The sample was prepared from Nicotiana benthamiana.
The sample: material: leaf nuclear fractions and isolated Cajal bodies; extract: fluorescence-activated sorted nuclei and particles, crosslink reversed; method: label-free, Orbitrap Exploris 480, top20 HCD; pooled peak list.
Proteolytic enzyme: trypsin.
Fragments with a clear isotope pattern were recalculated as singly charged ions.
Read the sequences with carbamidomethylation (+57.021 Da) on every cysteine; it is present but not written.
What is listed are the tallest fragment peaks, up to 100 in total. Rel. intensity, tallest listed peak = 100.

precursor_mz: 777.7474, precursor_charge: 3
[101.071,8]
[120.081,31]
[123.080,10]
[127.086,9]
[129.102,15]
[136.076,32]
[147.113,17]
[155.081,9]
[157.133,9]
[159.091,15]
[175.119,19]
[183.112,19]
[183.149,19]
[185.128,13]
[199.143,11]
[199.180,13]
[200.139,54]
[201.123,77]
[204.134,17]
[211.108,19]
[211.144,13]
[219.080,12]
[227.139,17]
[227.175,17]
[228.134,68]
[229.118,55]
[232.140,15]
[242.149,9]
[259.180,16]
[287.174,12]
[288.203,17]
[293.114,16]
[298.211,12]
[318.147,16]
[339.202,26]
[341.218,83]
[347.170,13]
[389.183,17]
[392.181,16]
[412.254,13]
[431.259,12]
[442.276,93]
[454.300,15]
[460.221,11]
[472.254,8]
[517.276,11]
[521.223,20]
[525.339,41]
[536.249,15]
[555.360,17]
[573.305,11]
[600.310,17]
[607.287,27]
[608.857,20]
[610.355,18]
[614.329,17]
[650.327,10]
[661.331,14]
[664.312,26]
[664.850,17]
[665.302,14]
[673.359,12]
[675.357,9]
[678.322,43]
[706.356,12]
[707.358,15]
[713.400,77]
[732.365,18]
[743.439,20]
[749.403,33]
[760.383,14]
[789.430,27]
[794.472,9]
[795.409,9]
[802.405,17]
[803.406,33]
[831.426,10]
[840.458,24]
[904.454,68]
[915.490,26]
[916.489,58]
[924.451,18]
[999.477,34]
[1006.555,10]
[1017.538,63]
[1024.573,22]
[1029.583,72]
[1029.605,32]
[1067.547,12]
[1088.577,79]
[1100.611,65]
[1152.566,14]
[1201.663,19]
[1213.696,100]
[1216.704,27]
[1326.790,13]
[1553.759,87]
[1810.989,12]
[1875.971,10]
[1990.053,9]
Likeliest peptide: [Acetyl]-SVYEPLQTGLIAIDSM[Oxidation]IPIGR
Confidence: 85%
Could also be: something unlisted (confidence 15%)
Formula: C104H171N25O33S; Precursor error: +0.5 ppm; Bonds covered: 12 of 20; Observed mass: 2330.220 Da; Order taken from the database: S1-V2, P5-L10, S15-M16, P18-I19
What each peak is: 101.071 -> Imm-Q, 136.076 -> Imm-Y, 175.119 -> y1+, 201.123 -> a2+, 211.108 -> b2-H2O+, 229.118 -> b2+, 232.140 -> y2+, 298.211 -> internal LIA, 339.202 -> internal PLQ, 392.181 -> b3+, 442.276 -> y4+, 521.223 -> b4+, 555.360 -> y5+, 610.355 -> internal PLQTGL, 789.430 -> y7+, 840.458 -> y8-CH4SO+, 904.454 -> y8+, 999.477 -> b9-H2O+, 1017.538 -> y9+, 1024.573 -> y10-CH4SO+, 1088.577 -> y10+, 1201.663 -> y11+